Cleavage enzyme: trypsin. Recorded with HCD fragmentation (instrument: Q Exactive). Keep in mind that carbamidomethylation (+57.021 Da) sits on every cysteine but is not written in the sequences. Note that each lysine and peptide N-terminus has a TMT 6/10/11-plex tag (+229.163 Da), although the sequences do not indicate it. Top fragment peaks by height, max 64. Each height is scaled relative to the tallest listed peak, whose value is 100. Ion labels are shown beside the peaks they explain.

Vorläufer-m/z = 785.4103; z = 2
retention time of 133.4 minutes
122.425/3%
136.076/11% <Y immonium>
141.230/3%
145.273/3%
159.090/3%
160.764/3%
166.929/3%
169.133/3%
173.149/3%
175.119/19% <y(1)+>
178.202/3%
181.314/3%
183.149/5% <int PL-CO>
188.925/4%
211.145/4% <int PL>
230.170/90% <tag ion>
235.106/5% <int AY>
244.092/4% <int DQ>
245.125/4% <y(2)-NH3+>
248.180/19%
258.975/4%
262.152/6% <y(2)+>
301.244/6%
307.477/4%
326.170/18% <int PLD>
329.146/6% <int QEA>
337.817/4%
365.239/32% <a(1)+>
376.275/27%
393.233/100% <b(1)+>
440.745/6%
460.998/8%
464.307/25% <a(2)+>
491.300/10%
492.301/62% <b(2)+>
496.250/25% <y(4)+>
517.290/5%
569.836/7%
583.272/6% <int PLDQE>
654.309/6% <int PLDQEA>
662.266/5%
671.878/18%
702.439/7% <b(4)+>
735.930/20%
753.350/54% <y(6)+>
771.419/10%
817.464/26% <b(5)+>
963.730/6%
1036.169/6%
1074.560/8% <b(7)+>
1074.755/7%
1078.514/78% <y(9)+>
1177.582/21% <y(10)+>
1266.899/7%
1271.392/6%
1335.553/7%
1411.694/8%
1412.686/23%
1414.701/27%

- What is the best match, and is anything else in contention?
  YVPLDQEAYSR
Posterior probability: 0.99

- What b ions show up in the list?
  b1, b2, b4, b5 and b7.